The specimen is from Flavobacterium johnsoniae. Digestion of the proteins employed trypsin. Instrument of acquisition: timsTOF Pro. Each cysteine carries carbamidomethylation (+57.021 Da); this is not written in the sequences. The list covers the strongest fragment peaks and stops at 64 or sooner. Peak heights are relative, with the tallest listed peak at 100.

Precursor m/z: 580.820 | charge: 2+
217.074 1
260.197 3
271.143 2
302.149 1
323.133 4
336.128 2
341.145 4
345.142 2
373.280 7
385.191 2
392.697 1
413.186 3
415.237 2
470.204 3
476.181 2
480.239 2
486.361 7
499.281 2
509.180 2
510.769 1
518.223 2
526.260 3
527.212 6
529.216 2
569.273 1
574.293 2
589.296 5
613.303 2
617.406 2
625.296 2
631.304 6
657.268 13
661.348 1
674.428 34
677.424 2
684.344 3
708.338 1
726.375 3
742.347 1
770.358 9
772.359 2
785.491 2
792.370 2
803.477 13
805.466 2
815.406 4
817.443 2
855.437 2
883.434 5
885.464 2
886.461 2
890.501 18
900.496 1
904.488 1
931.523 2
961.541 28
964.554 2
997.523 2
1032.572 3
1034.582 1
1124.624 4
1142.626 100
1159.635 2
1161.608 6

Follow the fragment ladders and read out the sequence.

Neutral precursor mass: 1159.625 Da, from m/z 580.820 at charge 2+.

Start at 19.018 (water plus a proton) and follow the y series from the C-terminus:
y2 260.197: +241.179 = possibly K + L/I
y3 373.280: +113.083 = L/I
y4 486.361: +113.081 = L/I
y5 617.406: +131.045 = M
y6 674.428: +57.022 = G
y7 803.477: +129.049 = E
y8 890.501: +87.024 = S
y9 961.541: +71.040 = A
y10 1032.572: +71.031 = A
From: last y ion; to: whole peptide (MH+); difference: 128.06 = Q

The steps fix QAASEGMLL[241.179 Da], where a mass stands for residues that they leave open. L is written for L/I.

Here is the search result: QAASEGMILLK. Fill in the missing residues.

- LK: calculated 241.179, observed 241.179
Its calculated mass is 1159.627 Da, and the precursor gives 1159.625.

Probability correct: 0.99
What each peak is:
y6 674.428
y9 961.541
y8 890.501
y7 803.477
b7-H2O 657.268
b8-H2O 770.358
y3 373.280
y4 486.361
b6-NH3 527.212
b9-H2O 883.434
b4-NH3 341.145
y10 1032.572
y2 260.197
y5 617.406
int GMIL 415.237
b3 271.143
int ASEG 345.142